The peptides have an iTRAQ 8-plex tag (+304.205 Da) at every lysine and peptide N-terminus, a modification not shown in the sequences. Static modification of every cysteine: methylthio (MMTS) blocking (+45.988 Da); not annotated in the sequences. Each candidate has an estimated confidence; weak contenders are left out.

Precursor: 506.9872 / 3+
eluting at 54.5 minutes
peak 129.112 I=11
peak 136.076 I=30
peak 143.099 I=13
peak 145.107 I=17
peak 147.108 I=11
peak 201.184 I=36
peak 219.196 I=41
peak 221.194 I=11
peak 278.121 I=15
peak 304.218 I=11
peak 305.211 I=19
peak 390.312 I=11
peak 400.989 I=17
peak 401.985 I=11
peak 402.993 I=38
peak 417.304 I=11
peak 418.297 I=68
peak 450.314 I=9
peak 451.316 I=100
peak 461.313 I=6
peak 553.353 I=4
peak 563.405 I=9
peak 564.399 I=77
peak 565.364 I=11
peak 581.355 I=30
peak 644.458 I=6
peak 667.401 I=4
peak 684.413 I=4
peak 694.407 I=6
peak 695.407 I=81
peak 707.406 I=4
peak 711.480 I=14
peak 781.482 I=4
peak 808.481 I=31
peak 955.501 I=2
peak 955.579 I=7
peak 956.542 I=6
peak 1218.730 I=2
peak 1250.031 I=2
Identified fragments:
451.316: y1
695.407: b3
564.399: y2
418.297: b1
808.481: b4
581.355: b2
136.076: Y immonium
305.211: whole tag
711.480: y3
553.353: a2
667.401: a3
Matches:
1. LYNLFLK, probability 99%
Chemical formula: C60[13C]14H119N15[15N]2O16; Calculated monoisotopic mass: 1517.9431 Da; Precursor error: -2.2 ppm; Protein match: Succinate--CoA ligase [GDP-forming] subunit beta, mitochondrial (SUCLG2, Q96I99); Location: 228-234; Organism: Homo sapiens; Order not fixed by the main ion series: none

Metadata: Sample organism: Homo sapiens. The sample: strain: Calu-3; material: cells. The peptides come from proteins digested with trypsin. Source instrument: TripleTOF 5600.